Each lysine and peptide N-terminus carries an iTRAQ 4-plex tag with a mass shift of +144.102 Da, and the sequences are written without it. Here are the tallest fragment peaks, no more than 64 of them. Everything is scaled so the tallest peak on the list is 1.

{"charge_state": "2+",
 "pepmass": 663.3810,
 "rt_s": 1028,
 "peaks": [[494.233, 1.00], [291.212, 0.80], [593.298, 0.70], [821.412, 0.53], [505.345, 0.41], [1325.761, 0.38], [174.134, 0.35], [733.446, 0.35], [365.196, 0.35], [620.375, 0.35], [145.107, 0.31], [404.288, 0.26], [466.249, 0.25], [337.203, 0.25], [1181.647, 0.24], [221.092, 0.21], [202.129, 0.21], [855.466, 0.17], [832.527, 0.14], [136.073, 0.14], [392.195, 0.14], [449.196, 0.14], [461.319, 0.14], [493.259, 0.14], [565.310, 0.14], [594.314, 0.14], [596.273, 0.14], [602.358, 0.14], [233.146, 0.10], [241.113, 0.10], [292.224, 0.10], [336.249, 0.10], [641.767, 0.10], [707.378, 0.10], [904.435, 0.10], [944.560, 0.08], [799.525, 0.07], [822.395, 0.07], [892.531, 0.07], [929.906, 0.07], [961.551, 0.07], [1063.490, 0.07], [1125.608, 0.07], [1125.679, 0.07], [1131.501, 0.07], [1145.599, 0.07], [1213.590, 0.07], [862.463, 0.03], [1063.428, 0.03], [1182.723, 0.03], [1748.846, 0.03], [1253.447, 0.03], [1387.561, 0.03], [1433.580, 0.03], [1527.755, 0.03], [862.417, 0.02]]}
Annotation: [(291.212, "y1"), (404.288, "y2"), (505.345, "y3"), (620.375, "y4"), (733.446, "y5"), (832.527, "y6"), (961.551, "y7"), (202.129, "b1"), (365.196, "b2"), (494.233, "b3"), (593.298, "b4"), (821.412, "b6"), (602.358, "y4-H2O"), (944.560, "y7-NH3"), (904.435, "b7-H2O"), (174.134, "a1"), (337.203, "a2"), (466.249, "a3"), (565.310, "a4"), (1325.761, "precursor"), (136.073, "imm. Y"), (145.107, "tag ion")]
Best candidate: GYEVIDTIK
Probability correct: 0.99
Modifications: only the fixed ones; Molecular formula: C55[13C]6H100N12[15N]2O18; Precursor mass error: -0.6 ppm; From protein: peroxidase (COLO4_09260, A0A1R3KCM6); Protein positions: 16-24; Species: Corchorus olitorius; Stretches of unproven order: none

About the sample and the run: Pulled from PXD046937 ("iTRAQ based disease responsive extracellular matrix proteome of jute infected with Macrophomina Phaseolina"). Sample from Corchorus olitorius. Sample conditions: run type: fraction series; material: seedling extracellular matrix; extract: CaCl2-extracted cell wall proteins; itraq mix: uninfected control (114), Macrophomina phaseolina infected 24 h (115), 48 h (116), 96 h (117); fraction: SCX fraction 7. Cleavage enzyme: trypsin. Instrument = TripleTOF 6600.